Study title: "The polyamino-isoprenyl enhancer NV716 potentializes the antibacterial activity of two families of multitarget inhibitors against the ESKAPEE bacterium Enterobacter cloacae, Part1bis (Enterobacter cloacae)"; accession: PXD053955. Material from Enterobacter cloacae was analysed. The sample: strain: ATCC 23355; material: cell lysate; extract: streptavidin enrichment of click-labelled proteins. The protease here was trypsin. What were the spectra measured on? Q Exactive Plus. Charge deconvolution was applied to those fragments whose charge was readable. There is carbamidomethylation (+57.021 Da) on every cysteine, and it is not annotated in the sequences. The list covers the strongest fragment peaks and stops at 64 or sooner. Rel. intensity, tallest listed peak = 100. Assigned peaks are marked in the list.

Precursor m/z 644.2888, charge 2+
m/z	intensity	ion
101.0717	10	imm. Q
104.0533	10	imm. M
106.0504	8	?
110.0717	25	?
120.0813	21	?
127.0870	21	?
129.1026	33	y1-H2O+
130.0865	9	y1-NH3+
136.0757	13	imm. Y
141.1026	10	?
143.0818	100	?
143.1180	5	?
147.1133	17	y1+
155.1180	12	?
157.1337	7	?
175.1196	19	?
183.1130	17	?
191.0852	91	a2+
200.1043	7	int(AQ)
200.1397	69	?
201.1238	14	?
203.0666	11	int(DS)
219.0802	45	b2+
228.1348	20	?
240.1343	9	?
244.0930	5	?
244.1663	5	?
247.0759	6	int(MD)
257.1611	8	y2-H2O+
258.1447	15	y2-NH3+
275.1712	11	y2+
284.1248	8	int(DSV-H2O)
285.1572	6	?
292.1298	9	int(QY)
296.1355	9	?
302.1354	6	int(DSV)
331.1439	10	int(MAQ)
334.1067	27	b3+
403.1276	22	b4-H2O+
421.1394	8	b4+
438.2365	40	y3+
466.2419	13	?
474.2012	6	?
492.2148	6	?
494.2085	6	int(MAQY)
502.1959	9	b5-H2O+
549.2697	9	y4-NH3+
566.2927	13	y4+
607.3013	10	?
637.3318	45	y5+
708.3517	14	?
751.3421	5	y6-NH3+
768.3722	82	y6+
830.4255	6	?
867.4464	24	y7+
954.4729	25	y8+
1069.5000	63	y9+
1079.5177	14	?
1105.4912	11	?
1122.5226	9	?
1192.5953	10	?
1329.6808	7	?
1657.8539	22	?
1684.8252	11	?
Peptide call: SMDSVMAQYQK (almost certain)
PTMs: none | Formula: C53H86N14O19S2 | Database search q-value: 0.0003 | Source protein: Uridine kinase (udk, A0A0M7DEK2) | Taxon: Enterobacter cloacae | Residues the ladder does not order: S1-M2